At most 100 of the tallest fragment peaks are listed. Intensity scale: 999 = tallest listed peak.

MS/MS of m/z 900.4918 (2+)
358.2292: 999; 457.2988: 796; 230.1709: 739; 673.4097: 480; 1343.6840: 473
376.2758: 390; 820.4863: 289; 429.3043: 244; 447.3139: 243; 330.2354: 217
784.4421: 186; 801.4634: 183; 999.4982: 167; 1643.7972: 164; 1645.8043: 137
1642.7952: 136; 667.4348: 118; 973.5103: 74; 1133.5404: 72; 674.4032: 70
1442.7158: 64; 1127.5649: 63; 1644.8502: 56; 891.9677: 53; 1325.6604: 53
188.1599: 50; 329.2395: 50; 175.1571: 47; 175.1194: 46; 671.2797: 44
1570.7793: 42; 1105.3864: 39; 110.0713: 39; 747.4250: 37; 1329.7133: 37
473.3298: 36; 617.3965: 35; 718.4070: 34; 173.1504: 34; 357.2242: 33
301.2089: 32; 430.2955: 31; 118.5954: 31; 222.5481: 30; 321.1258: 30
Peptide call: (tmt)-QVPIC(cam)GDQPEAK(tmt) 0.99
Modifications: a TMT 6/10/11-plex tag on the N-terminus, carbamidomethylation on C5 and a TMT 6/10/11-plex tag on K12 | Chemical formula: C72[13C]8H132N18[15N]2O24S | Share of listed intensity explained: 75% | Bond coverage: 8 of 11 | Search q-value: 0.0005 | Observed mass: 1798.969 Da
Ions assigned: 376.2758: y(1) | 447.3139: y(2) | 673.4097: y(4) | 801.4634: y(5) | 973.5103: y(7) | 1133.5404: y(8) | 1343.6840: y(10) | 358.2292: b(1) | 457.2988: b(2) | 667.4348: b(4) | 1127.5649: b(8) | 784.4421: y(5)-NH3 | 1325.6604: y(10)-H2O | 330.2354: a(1) | 429.3043: a(2) | 891.9677: precursor-NH3++ | 671.2797: internal-PIC(cam)GDQ | 230.1709: tag ion

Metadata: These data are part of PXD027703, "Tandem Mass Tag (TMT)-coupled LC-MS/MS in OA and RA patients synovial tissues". Sample organism: Homo sapiens. Experimental condition: run type: fraction series; material: synovial tissue; mixed groups: rheumatoid arthritis pools and osteoarthritis pools; extract: high pH reversed-phase peptide fraction. Proteins were subjected to digestion with trypsin. Fragmentation by HCD; spectra measured on Q Exactive.